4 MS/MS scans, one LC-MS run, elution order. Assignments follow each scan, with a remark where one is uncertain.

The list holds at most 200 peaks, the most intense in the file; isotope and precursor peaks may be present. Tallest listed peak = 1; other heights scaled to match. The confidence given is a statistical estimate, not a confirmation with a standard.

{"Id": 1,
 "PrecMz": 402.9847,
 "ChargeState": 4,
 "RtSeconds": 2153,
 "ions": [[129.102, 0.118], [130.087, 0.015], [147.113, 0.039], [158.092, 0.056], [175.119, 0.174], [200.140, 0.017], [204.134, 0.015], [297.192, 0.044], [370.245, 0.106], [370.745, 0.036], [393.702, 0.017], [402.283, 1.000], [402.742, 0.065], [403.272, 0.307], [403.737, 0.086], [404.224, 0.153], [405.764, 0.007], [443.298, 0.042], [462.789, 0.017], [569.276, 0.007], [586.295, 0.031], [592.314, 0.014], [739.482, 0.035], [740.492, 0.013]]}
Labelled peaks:
m/z 129.102: y1-H2O
m/z 130.087: y1-NH3
m/z 147.113: y1
m/z 200.140: a2
m/z 297.192: PAK internal
m/z 370.245: y7++
m/z 370.745: y7++ M+1
m/z 405.764: y8++
m/z 443.298: y4
m/z 462.789: y9++
m/z 586.295: b5
m/z 739.482: y7
Proposed peptide: NLRDSVNAPAKPAKK
Conf.: 90%
Monoisotopic mass: 1607.9107 Da | Taxon: Pseudomonas putida | Neutral mass: 1607.910 Da

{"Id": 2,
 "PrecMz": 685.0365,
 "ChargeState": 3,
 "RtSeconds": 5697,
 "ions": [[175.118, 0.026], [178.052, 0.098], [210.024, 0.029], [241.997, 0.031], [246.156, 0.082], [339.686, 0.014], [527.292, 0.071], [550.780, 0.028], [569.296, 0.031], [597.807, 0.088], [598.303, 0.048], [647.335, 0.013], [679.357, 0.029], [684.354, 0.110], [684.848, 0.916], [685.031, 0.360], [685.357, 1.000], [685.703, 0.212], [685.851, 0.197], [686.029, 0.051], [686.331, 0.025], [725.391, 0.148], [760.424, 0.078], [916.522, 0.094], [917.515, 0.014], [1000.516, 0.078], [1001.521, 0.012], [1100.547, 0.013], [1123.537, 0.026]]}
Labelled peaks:
m/z 175.118: y1
m/z 246.156: y2
m/z 527.292: y11++
m/z 569.296: b11++
m/z 597.807: b12++
m/z 598.303: b12++ M+1
m/z 647.335: b13++
m/z 679.357: p-NH3+++
m/z 685.031: p+++
m/z 760.424: y8
m/z 916.522: y10
m/z 1000.516: b10
m/z 1001.521: b10 M+1
Proposed peptide: RLIAETGAGMHGVATATVAAR
Conf.: 80%
Competing matches: RIIAETGAGMHGVATATVAAR (10%)
The sequence fits with Ile and with Leu.
Neutral mass: 2052.088 Da

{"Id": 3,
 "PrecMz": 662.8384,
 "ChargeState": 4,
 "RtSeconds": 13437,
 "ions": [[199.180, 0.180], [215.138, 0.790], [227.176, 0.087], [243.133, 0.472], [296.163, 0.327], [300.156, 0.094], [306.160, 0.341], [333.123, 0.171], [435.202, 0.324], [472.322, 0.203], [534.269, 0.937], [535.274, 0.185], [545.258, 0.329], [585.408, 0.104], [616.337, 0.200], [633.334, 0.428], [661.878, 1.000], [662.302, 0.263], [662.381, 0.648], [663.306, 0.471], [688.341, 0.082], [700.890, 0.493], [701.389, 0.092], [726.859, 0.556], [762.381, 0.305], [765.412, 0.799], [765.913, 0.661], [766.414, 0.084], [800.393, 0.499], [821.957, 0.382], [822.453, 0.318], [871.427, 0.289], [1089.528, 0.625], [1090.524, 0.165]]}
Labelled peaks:
m/z 300.156: GEI internal
m/z 306.160: y2
m/z 435.202: y3
m/z 534.269: y4
m/z 535.274: y4 M+1
m/z 545.258: y9++
m/z 633.334: y5
m/z 762.381: y6
m/z 1089.528: y9
m/z 1090.524: y9 M+1
Proposed peptide: VKLAGMEDGFGEILVPTEEVVEMR
Conf.: 90%
Monoisotopic mass: 2647.3237 Da | Taxon: Pseudomonas putida | Neutral mass: 2647.324 Da

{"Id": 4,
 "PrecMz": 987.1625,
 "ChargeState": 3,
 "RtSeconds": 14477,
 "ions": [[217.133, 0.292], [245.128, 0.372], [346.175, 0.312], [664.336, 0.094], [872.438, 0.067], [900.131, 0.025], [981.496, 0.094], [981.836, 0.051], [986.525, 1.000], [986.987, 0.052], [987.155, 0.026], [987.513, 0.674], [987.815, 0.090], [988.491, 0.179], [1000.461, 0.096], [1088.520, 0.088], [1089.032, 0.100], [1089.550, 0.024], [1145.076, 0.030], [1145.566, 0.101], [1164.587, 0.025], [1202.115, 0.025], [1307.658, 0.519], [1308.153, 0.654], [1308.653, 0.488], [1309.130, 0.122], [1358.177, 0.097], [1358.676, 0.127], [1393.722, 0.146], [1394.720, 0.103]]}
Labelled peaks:
m/z 217.133: a2
m/z 245.128: b2
m/z 346.175: b3
m/z 981.496: p-NH3+++
m/z 981.836: p-NH3+++ M+1
m/z 987.155: p+++
m/z 1000.461: y9
m/z 1088.520: y19++
m/z 1145.076: y20++
m/z 1307.658: y23++
m/z 1308.153: y23++ M+1
m/z 1308.653: y23++ M+2
m/z 1358.177: y24++
m/z 1358.676: y24++ M+1
Proposed peptide: PFTPDLIDEMEVLALFKHDSSQEGIK
Conf.: 60%
Neutral mass: 2958.466 Da

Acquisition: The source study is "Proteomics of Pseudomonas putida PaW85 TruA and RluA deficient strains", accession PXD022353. The sample comes from Pseudomonas putida KT2440. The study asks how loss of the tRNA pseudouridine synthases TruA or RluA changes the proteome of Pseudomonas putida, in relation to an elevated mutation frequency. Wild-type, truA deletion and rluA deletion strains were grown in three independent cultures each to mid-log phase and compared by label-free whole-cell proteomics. Sample details: strain: PaW85 (KT2440 isogenic); material: whole cells; genotype: truA deletion; medium: M9 glucose + casamino acids; time: mid-log phase. Protease: trypsin. Data acquired on LTQ Orbitrap XL.